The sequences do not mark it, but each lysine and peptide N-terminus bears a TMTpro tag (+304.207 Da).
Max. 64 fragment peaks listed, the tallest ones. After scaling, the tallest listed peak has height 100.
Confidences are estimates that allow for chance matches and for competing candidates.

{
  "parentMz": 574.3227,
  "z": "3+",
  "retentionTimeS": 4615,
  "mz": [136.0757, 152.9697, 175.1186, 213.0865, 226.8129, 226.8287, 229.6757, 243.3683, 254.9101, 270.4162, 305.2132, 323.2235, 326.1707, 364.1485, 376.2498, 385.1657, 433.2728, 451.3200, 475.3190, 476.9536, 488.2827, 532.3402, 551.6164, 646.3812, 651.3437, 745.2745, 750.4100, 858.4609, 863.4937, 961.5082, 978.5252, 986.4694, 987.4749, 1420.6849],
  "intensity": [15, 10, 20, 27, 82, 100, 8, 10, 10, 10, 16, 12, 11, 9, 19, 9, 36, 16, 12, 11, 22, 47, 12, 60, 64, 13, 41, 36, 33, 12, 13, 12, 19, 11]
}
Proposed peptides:
1) AGVNPDLVYQ(+0.98)AIR	highly likely, 95%
Modified residues: deamidation on Q10
Chemical formula: C71[13C]7H126N18[15N]2O23
Calculated mass: 1719.9480 Da
Intensity explained: 56%
Cleavages seen: 10 of 12
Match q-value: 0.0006
Measured neutral mass: 1719.946 Da
Order taken from the database: Q10-I12
What each peak is: 651.3437 is y5; 646.3812 is b4; 532.3402 is b3; 750.4100 is y6; 858.4609 is b6; 433.2728 is b2; 863.4937 is y7; 213.0865 is int(PD); 488.2827 is y4; 175.1186 is y1; 376.2498 is b1; 305.2132 is tag ion; 136.0757 is Imm-Y; 978.5252 is y8; 326.1707 is y5^2+; 364.1485 is int(YQ(+0.98)A)

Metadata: Proteins were cut into peptides with trypsin. What were the spectra measured on? Orbitrap Fusion Lumos.